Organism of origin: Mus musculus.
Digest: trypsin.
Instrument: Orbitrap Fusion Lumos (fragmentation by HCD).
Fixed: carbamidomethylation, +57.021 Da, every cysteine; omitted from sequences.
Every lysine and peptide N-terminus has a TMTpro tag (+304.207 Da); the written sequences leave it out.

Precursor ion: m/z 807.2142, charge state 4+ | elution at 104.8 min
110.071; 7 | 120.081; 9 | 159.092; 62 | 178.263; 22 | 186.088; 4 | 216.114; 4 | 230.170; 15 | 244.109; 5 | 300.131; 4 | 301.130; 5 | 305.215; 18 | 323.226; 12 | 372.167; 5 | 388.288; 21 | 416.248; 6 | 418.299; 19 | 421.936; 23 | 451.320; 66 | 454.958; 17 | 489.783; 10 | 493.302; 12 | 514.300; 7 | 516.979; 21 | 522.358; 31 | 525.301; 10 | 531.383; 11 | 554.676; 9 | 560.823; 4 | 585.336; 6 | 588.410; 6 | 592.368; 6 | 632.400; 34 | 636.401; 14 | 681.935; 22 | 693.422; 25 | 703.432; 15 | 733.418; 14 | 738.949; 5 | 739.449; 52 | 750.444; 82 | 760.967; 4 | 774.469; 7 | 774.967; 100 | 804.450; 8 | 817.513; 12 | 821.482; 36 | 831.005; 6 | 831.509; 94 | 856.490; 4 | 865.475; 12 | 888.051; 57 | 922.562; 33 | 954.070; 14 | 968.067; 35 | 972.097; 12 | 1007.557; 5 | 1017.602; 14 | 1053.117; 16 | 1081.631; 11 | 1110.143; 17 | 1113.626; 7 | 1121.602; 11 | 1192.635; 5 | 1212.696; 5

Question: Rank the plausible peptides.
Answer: LLGDQKVDAILCVAGGWAGGNAK - high

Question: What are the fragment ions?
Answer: y1 +K at 451.320, y2 +A at 522.358, y3 +N at 636.401, y4 +G at 693.422, y5 +G at 750.444, y6 +A at 821.482, y7 +W at 1007.557, y9 +GG at 1121.602, y10 +A at 1192.635, b1 +L at 418.299, b2 +L at 531.383, b3 +G at 588.410, b4 +D at 703.432, b6^2 +QK at 632.400, b7^2 +V at 681.935, b8^2 +D at 739.449, b9^2 +A at 774.967, b10^2 +I at 831.509, b11^2 +L at 888.051, b12^2 +C at 968.067, b13^2 +V at 1017.602, b14^2 +A at 1053.117, b15^2 +G at 1081.631, b16^2 +G at 1110.143, y5-17 at 733.418, y6-17 at 804.450, int(NA) at 186.088, int(GW-28) at 216.114, int(GW) at 244.109, int(AGGN) at 300.131, int(GGW) at 301.130, int(AGGW) at 372.167, immonium W at 159.092, tag ion at 305.215

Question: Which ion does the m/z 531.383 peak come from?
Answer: The peak at m/z 531.383 belongs to b2, i.e. the first 2 residues (LL), charge 1+.

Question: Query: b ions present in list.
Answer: b1, b2, b3, b4, b6, b7, b8, b9, b10, b11, b12, b13, b14, b15 and b16.